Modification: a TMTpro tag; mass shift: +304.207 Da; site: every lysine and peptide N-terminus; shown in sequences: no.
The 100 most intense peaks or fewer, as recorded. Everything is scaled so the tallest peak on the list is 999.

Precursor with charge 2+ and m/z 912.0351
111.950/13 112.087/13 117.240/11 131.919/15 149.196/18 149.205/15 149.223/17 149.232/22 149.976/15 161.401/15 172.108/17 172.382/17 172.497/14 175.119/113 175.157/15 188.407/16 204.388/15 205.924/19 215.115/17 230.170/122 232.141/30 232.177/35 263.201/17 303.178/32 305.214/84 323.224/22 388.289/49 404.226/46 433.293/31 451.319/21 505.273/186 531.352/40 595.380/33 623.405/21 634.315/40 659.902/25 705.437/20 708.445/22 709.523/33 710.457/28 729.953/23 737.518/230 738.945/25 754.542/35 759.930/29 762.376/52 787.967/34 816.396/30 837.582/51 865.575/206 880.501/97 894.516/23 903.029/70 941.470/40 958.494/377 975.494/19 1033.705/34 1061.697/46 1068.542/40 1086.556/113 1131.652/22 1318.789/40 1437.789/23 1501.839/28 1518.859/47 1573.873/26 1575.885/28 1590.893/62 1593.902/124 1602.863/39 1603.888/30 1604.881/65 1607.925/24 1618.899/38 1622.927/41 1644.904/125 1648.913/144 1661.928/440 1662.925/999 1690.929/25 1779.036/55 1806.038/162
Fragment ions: y1 (175.119) | y2 (232.141) | y3 (303.178) | y4 (404.226) | y5 (505.273) | y6 (634.315) | y7 (762.376) | y9 (958.494) | y10 (1086.556) | b1 (737.518) | b2 (865.575) | b4 (1061.697) | b5++ (595.380) | b6 (1318.789) | b6++ (659.902) | y2-NH3 (215.115) | y9-NH3 (941.470) | y10-H2O (1068.542) | a1 (709.523) | a2 (837.582) | a4 (1033.705) | precursor-H2O++ (903.029) | Imm-R-NH3 (112.087) | tag ion (305.214)
Match: KQPVQETTAGR
Conf.: 99%
Mods: only the fixed ones
Formula: C66[13C]14H137N19[15N]4O24
Precursor mass error: -0.1 ppm
Bonds covered: 9 of 10

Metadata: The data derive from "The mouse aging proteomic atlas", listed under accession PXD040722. Sample source (organism): Mus musculus. Recorded for this sample: strain: C57BL/6J; genotype: wild type; mixed in run: ages 6, 15, 24 and 30 months. Proteins were proteolysed with trypsin. Acquired on Orbitrap Fusion Lumos.